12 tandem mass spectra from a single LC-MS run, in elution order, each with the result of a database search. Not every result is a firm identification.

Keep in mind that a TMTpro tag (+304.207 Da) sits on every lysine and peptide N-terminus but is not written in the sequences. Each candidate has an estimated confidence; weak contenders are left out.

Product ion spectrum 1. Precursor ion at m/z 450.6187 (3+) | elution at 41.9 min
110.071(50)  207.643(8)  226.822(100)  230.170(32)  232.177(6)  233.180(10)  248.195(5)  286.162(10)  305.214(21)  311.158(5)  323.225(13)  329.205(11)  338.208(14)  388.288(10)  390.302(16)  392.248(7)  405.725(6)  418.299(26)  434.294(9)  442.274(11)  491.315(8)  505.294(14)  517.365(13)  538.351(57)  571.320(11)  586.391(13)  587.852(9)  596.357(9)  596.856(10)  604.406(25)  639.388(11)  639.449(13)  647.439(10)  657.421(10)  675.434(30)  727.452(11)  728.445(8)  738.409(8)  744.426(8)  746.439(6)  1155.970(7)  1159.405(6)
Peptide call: LVSAHSK
Assignment confidence: 90%
Formula: C48[13C]14H106N12[15N]4O16
Explained intensity: 43%
Backbone bonds with an ion: 5 of 6
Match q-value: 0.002
Measured neutral mass: 1348.834 Da
Peak labels: immonium H (110.071), whole tag (305.214), y3-H2O++ (329.205), y3++ (338.208), a1 (390.302), b1 (418.299), y1-NH3 (434.294), b2 (517.365), y2 (538.351), b3-H2O (586.391), a4 (647.439), b4-H2O (657.421), b4 (675.434), y4 (746.439)

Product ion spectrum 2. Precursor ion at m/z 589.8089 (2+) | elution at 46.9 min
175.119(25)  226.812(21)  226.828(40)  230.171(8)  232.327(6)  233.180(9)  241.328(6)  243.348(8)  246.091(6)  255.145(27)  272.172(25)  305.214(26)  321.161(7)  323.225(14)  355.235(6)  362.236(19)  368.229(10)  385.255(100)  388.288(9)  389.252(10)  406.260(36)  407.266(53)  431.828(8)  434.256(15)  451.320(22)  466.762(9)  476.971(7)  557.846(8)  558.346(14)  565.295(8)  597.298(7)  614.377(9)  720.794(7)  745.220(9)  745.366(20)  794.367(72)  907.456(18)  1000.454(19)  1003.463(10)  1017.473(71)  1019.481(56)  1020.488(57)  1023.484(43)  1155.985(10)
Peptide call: EMNDLPR
Assignment confidence: 75%
Measured neutral mass: 1177.603 Da
Peak labels: y1 (175.119), y2-NH3 (255.145), y2 (272.172), whole tag (305.214), y3-NH3 (368.229), y3 (385.255), a1 (406.260), b1 (434.256), b2 (565.295), y5-NH3 (597.298), y6 (745.366), b4 (794.367), b5 (907.456)

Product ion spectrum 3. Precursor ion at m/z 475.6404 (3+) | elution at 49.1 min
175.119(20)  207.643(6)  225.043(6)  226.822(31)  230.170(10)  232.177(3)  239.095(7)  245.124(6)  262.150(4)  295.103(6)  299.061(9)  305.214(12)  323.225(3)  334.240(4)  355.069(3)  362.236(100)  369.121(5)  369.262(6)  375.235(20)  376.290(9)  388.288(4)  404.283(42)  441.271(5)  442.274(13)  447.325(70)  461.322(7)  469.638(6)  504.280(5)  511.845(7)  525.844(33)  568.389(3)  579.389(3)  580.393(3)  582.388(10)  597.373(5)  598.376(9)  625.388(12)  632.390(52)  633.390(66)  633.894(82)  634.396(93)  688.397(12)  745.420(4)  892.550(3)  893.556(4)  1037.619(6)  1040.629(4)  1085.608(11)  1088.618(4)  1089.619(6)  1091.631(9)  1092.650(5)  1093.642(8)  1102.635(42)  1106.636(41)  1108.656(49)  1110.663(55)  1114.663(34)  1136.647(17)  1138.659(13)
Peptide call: KALELSR
Assignment confidence: 90%
Formula: C51[13C]14H115N13[15N]4O17
Explained intensity: 13%
Backbone bonds with an ion: 5 of 6
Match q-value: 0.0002
Measured neutral mass: 1423.899 Da
Peak labels: y1 (175.119), y2-NH3 (245.124), y2 (262.150), whole tag (305.214), b1++ (369.262), y3 (375.235), b3++ (461.322), parent-H2O+++ (469.638), y4 (504.280), b4++ (525.844), b5++ (582.388), y6 (688.397)

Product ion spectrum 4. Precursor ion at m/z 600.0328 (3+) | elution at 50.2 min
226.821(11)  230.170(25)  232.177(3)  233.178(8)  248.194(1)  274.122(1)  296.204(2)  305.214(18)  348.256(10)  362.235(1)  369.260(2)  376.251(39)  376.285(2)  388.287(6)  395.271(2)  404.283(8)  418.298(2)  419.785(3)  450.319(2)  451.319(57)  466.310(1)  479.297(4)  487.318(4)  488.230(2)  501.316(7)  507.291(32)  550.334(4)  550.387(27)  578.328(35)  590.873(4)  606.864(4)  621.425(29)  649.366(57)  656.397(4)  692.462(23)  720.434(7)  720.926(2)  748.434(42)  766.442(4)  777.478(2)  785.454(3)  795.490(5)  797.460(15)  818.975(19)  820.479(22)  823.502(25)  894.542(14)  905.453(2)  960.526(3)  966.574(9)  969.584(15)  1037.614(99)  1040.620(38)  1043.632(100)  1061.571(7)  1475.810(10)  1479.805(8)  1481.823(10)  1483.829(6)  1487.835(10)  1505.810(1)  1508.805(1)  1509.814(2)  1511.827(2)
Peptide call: KTYPGGVQALR
Assignment confidence: 75%
Measured neutral mass: 1797.077 Da
Peak labels: whole tag (305.214), b1++ (369.260), b2++ (419.785), b3++ (501.316), b6++ (606.864), b7++ (656.397), b8++ (720.434), y8 (797.460), y9 (960.526), y10 (1061.571)

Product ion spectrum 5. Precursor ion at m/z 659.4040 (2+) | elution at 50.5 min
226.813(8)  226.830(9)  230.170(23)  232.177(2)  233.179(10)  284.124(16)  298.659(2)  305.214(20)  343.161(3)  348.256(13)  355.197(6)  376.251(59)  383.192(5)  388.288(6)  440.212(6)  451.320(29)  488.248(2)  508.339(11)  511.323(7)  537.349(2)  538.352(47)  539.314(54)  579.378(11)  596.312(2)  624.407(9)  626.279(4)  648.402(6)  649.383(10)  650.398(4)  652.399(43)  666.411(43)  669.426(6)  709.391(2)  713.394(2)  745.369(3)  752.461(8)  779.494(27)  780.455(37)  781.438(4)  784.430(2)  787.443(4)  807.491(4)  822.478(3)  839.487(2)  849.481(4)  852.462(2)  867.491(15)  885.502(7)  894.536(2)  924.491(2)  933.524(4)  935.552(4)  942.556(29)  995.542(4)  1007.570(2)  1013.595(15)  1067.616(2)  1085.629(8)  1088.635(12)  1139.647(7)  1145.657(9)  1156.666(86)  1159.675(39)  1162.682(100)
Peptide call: AYLSAGK
Assignment confidence: 60%
Measured neutral mass: 1316.793 Da
Peak labels: whole tag (305.214), a1 (348.256), b1 (376.251), y1 (451.320), y2 (508.339), a2 (511.323), b2 (539.314), y3 (579.378), a3 (624.407), y4-H2O (648.402), y4-NH3 (649.383), parent-H2O++ (650.398), b3 (652.399), y4 (666.411), y5 (779.494), b6-H2O (849.481), b6 (867.491), y6 (942.556)

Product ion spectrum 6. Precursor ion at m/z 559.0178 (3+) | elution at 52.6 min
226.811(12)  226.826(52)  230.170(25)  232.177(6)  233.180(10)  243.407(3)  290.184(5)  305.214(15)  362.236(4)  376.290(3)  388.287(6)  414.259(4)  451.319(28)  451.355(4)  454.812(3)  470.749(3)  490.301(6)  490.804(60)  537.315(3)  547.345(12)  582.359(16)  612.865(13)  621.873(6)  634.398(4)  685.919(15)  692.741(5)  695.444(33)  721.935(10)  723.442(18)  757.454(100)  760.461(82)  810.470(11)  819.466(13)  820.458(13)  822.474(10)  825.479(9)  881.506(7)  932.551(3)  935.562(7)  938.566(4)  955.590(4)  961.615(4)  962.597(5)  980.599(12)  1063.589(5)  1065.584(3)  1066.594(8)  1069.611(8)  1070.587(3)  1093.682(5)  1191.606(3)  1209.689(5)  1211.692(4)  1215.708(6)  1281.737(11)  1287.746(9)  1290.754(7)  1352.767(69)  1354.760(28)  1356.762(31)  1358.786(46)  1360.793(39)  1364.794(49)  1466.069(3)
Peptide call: GKADLMK
Assignment confidence: 99%
Formula: C56[13C]21H134N12[15N]6O19S
Explained intensity: 22%
Backbone bonds with an ion: 6 of 6
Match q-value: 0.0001
Measured neutral mass: 1674.032 Da
Peak labels: whole tag (305.214), b1 (362.236), y1 (451.319), b4++ (490.804), b5++ (547.345), y2 (582.359), b6++ (612.865), y3 (695.444), y4 (810.470), y5 (881.506), b4-H2O (962.597), b4 (980.599), b5 (1093.682)

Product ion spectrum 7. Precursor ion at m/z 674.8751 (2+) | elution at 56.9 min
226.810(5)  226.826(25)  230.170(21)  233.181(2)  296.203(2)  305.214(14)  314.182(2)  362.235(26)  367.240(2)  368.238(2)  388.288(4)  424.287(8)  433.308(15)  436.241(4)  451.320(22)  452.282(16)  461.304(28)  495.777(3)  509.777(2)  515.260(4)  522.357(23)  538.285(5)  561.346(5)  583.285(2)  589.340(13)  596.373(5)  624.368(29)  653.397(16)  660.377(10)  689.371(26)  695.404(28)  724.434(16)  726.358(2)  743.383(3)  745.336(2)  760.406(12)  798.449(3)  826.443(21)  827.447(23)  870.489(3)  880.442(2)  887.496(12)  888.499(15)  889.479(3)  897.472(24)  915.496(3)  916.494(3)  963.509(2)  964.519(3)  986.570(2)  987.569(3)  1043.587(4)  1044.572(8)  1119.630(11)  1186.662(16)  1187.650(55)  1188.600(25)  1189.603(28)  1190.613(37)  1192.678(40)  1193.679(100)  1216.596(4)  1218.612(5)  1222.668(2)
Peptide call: FHAPGGFGVR
Assignment confidence: 99%
Formula: C57[13C]7H94N16[15N]2O14
Explained intensity: 17%
Backbone bonds with an ion: 6 of 9
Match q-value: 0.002
Measured neutral mass: 1347.736 Da
Peak labels: whole tag (305.214), y3-NH3 (314.182), a1 (424.287), b6++ (436.241), b1 (452.282), b7++ (509.777), b8++ (538.285), a2 (561.346), b2 (589.340), b3 (660.377), y7 (689.371), y8-NH3 (743.383), y8 (760.406), y9-NH3 (880.442), y9 (897.472)
Probable co-eluting peptide: GVYAMAK, charge 2, m/z 674.40; its peaks: y1 (451.320), b2 (461.304), y2 (522.357), b3 (624.368), y3 (653.397), b4 (695.404), y4 (724.434), b5 (826.443), y5 (887.496), y6 (986.570)

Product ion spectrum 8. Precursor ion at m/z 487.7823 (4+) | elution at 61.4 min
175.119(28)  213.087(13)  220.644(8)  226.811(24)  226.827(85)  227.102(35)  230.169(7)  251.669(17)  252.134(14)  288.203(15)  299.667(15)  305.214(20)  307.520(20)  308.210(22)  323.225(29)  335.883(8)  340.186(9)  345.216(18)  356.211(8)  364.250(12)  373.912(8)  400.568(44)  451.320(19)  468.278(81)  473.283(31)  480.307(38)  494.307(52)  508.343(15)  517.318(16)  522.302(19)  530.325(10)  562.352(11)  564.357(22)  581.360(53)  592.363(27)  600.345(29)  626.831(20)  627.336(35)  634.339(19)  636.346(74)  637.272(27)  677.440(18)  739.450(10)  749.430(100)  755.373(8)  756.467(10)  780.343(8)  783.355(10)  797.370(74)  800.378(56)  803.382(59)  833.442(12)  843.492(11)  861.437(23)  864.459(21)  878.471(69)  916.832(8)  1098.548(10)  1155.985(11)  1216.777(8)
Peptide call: RLIYHPDINYALR
Assignment confidence: 98%
Formula: C84[13C]7H143N23[15N]2O22
Explained intensity: 25%
Backbone bonds with an ion: 7 of 12
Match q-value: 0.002
Measured neutral mass: 1947.100 Da
Peak labels: y1 (175.119), y2 (288.203), whole tag (305.214), b7+++ (400.568), b5++ (494.307), y4 (522.302), b7++ (600.345), y5 (636.346), y6 (749.430), y7 (864.459)

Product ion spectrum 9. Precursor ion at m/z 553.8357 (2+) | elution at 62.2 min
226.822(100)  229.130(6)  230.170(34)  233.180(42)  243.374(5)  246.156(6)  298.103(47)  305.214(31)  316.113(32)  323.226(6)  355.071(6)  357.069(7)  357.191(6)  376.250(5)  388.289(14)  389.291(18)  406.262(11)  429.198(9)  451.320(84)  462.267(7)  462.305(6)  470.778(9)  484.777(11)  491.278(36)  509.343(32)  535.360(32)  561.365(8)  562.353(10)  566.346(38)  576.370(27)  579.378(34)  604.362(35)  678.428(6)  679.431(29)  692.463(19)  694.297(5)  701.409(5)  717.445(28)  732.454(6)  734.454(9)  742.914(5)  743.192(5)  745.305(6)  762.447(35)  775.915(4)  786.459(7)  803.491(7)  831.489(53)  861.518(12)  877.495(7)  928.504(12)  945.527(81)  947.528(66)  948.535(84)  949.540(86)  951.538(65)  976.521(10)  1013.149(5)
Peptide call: TLGWVAR
Assignment confidence: 25%
Measured neutral mass: 1105.657 Da
Peak labels: y2-NH3 (229.130), y2 (246.156), whole tag (305.214), b1 (406.262), b3 (576.370), y6 (701.409), a4 (734.454), b4 (762.447), b5 (861.518)
Probable co-eluting peptide: ADLLNHIQK, charge 3, m/z 554.01; its peaks: y1 (451.320), b2 (491.278), y2 (579.378), b3 (604.362), y3 (692.463), b4 (717.445), b5 (831.489)

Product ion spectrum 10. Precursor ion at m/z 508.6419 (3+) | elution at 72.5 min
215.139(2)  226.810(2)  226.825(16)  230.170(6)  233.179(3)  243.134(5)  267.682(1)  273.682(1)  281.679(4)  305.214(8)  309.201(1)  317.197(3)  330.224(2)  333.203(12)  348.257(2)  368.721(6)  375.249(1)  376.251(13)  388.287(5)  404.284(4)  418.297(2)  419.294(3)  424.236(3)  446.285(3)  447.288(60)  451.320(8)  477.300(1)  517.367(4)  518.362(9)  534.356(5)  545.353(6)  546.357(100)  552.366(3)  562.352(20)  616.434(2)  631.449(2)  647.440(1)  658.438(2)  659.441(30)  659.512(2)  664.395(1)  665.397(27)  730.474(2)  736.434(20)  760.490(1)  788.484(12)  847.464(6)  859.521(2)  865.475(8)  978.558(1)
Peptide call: IQIAPMKD
Assignment confidence: 60%
Measured neutral mass: 1522.904 Da
Peak labels: whole tag (305.214), b1 (418.297), y5-H2O++ (424.236), a2 (518.362), b2 (546.357), a3 (631.449), b3 (659.441), b4 (730.474), y5-H2O (847.464), y5 (865.475), y6 (978.558)

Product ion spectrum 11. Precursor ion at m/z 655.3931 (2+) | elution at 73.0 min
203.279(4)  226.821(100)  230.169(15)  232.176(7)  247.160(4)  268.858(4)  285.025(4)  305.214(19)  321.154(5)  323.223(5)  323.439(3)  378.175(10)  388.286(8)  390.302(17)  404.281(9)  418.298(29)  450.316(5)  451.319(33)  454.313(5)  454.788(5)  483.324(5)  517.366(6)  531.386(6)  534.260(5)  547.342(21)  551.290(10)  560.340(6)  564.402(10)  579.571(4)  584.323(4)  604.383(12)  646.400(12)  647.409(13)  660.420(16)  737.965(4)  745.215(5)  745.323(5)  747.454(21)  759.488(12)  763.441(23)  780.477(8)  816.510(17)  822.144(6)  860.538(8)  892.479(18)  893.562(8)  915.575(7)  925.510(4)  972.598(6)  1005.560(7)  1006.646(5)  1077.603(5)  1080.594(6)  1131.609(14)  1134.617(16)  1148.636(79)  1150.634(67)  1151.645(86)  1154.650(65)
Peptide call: LVETLFQR
Assignment confidence: 55%
Measured neutral mass: 1308.772 Da
Peak labels: whole tag (305.214), a1 (390.302), b1 (418.298), b2 (517.366), b3 (646.400), b4 (747.454), b5 (860.538), y7 (892.479)

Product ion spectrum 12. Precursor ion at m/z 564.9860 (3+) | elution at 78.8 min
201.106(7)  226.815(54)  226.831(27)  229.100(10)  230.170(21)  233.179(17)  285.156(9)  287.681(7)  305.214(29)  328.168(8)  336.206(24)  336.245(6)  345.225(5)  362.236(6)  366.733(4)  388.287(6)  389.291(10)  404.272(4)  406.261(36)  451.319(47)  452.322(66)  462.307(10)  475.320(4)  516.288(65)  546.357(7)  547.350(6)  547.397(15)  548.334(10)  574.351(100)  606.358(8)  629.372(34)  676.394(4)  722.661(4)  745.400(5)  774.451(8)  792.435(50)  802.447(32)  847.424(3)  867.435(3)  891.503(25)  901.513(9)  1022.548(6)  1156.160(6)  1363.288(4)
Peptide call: TPAPMVYIGNLGR
Assignment confidence: 99%
Formula: C70[13C]7H126N18[15N]2O20S
Explained intensity: 54%
Backbone bonds with an ion: 8 of 12
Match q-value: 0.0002
Measured neutral mass: 1691.936 Da
Peak labels: int(PM-CO) (201.106), int(PM) (229.100), int(IGN) (285.156), whole tag (305.214), int(PMV) (328.168), y3 (345.225), b1 (406.261), a2 (475.320), y5 (516.288), a3 (546.357), b3 (574.351), y6 (629.372), a5 (774.451), y7 (792.435), b5 (802.447), y8 (891.503), b6 (901.513), y9 (1022.548)

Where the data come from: The sample was digested using trypsin. Instrument: Orbitrap Fusion Lumos.